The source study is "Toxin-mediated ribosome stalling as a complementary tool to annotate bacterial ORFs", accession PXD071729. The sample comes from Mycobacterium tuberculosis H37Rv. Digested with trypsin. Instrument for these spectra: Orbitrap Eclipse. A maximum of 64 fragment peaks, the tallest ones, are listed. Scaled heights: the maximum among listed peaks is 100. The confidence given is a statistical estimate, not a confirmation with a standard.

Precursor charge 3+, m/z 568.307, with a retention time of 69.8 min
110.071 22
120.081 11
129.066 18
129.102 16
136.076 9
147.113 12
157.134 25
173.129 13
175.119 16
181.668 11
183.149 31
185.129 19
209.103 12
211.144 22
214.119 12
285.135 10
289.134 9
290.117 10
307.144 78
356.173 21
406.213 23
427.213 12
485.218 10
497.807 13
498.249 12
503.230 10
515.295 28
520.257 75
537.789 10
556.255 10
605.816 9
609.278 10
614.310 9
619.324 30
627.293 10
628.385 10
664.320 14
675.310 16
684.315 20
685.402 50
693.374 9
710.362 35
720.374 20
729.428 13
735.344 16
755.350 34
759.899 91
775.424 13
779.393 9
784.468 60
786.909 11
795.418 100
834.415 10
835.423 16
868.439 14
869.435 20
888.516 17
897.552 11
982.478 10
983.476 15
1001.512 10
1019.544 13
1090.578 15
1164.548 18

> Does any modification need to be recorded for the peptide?
The answer is yes: carbamidomethylation on C11.

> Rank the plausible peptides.
IAVVRPGFQAC[Carbamidomethyl]ELSR (99%)

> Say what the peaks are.
175.119 -> y1, 735.344 -> y6, 1164.548 -> y10, 710.362 -> y12++, 759.899 -> y13++, 795.418 -> y14++, 185.129 -> b2, 786.909 -> y14-NH3++, 157.134 -> a2, 120.081 -> immonium F
Probable co-eluting peptide: GAEAFHAALNTVNVC[Carbamidomethyl]K [z=3] - 129.066 -> b2, 147.113 -> y1, 307.144 -> y2, 406.213 -> y3, 520.257 -> y4, 619.324 -> y5, 684.315 -> b7, 720.374 -> y6, 755.350 -> b8, 834.415 -> y7, 868.439 -> b9, 982.478 -> b10